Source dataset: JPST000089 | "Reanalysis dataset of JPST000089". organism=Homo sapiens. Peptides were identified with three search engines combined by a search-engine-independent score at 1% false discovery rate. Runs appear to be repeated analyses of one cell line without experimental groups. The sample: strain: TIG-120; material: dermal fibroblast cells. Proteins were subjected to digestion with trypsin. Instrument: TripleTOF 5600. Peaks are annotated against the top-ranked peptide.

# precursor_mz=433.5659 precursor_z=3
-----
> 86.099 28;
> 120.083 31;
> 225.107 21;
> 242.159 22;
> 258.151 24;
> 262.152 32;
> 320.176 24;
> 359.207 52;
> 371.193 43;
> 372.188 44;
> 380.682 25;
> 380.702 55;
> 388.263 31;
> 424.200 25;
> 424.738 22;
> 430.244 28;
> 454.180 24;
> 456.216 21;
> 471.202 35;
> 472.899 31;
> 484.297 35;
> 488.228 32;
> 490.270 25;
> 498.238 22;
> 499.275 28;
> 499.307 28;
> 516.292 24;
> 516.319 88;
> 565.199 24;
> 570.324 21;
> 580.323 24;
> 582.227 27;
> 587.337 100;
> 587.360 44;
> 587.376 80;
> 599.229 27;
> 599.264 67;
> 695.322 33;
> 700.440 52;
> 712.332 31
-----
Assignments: 516.319 (y4) | 599.264 (b5) | 700.440 (y6) | 587.360 (y5) | 471.202 (b4) | 695.322 (b6-NH3) | 388.263 (y3) | 712.332 (b6) | 86.099 (immonium L/I) | 582.227 (b5-NH3) | 454.180 (b4-NH3) | 258.151 (y2-NH3) | 570.324 (y5-NH3)
Candidates: {"NNNQQLAQLQK": "90%"}
Formula: C53H91N19O19; Calculated monoisotopic mass: 1297.6739 Da; Share of listed intensity explained: 35%; From protein: Nck-associated protein 1 (NCKAP1, Q9Y2A7); Residues: 71-81; Neutral mass: 1297.676 Da; Stretches of unproven order: N1-Q4, L9-K11